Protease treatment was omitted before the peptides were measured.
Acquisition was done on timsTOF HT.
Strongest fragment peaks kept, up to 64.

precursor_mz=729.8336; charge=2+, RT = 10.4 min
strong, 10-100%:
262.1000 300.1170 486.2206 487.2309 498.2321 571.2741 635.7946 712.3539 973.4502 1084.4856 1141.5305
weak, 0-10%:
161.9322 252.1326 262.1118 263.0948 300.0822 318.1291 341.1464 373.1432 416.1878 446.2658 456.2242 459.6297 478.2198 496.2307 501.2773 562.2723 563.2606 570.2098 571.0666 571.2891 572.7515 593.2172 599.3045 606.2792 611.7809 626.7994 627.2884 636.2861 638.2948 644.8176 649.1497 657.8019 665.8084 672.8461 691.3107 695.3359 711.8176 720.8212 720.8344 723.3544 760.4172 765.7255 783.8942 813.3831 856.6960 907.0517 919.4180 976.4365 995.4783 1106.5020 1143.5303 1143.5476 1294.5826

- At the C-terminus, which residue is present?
  Q, glutamine.

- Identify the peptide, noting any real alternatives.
  TSEPAPDKEELDQ, 99%

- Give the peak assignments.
  571.2741  y10 2+
300.1170  b3-H2O
635.7946  y11 2+
486.2206  b5
487.2309  y8 2+
1141.5305  y10
973.4502  y8
712.3539  internal PDKEEL
1084.4856  b10
262.1000  y2
626.7994  y11-H2O 2+
318.1291  b3
478.2198  b9 2+
1294.5826  b12-H2O
627.2884  y11-NH3 2+
720.8344  p-H2O 2+
562.2723  y10-H2O 2+

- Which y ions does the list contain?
  y2, y8, y10 and y11.

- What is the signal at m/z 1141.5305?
  m/z 1141.5305 = y10; the last 10 residues (PAPDKEELDQ), charge 1+.

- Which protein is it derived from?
  Carboxypeptidase A1 (Cpa1, Q7TPZ8), residues 319 to 331.

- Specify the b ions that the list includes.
  b3, b5, b9 and b10.